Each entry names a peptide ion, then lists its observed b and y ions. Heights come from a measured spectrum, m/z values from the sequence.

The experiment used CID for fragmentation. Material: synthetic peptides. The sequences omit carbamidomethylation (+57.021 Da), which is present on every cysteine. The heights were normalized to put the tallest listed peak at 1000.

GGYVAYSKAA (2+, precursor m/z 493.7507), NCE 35
161.092, 140 y2
278.114, 190 b3
289.187, 110 y3
305.663, 30 y6 2+
355.198, 20 y7 2+
376.219, 230 y4
377.182, 380 b4
413.708, 130 b8 2+
436.729, 150 y8 2+
448.219, 820 b5
449.227, 1000 b9 2+
465.240, 170 y9 2+
539.282, 750 y5
610.320, 760 y6
611.282, 430 b6
698.314, 160 b7
709.388, 180 y7
826.409, 580 b8
872.451, 10 y8
897.446, 200 b9

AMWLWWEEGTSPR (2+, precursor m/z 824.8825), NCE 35
272.172, 230 y2
323.661, 20 y6 2+
359.204, 470 y3
388.183, 30 y7 2+
389.164, 240 b3
460.251, 130 y4
481.222, 30 y8 2+
502.248, 330 b4
517.273, 400 y5
574.262, 30 y9 2+
630.804, 20 y10 2+
646.315, 340 y6
688.328, 580 b5
723.844, 330 y11 2+
775.358, 620 y7
789.364, 100 y12 2+
874.407, 340 b6
961.437, 1000 y8
1003.449, 190 b7
1132.492, 280 b8
1147.517, 900 y9
1189.514, 120 b9
1260.601, 200 y10
1290.561, 390 b10
1377.593, 180 b11
1446.680, 40 y11
1474.646, 30 b12

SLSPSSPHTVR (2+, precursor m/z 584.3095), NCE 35
175.119, 10 y1
201.123, 60 b2
274.187, 10 y2
288.155, 70 b3
348.693, 20 y6 2+
375.235, 40 y3
392.209, 40 y7 2+
397.196, 10 b8 2+
440.735, 870 y8 2+
484.251, 1000 y9 2+
512.294, 20 y4
540.793, 50 y10 2+
559.272, 30 b6
609.347, 190 y5
696.379, 80 y6
783.411, 60 y7
793.384, 40 b8
880.464, 380 y8
894.432, 10 b9
967.496, 150 y9
993.500, 30 b10

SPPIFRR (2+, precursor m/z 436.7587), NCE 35
175.119, 490 y1
185.092, 290 b2
282.145, 100 b3
296.190, 10 y4 2+
331.220, 50 y2
344.716, 980 y5 2+
349.703, 20 b6 2+
393.243, 1000 y6 2+
395.229, 70 b4
478.288, 170 y3
542.297, 30 b5
591.373, 260 y4
688.425, 790 y5
698.398, 370 b6

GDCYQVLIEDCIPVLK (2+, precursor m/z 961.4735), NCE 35
359.265, 50 y3
456.318, 640 y4
496.150, 30 b4
543.797, 40 y9 2+
569.402, 210 y5
600.339, 20 y10 2+
624.208, 80 b5
723.277, 350 b6
729.433, 130 y6
795.434, 70 y13 2+
836.361, 530 b7
844.460, 340 y7
875.449, 140 y14 2+
932.963, 170 y15 2+
949.445, 690 b8
973.502, 1000 y8
1078.487, 180 b9
1086.586, 440 y9
1193.514, 120 b10
1199.670, 760 y10
1298.739, 220 y11
1353.545, 160 b11
1426.797, 120 y12
1466.629, 520 b12
1563.682, 50 b13
1589.861, 30 y13
1662.750, 100 b14
1775.834, 150 b15

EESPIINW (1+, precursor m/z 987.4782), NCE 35
319.140, 30 y2
346.124, 20 b3
432.224, 100 y3
556.261, 210 b5
642.361, 990 y5
669.345, 1000 b6
729.393, 490 y6
783.388, 720 b7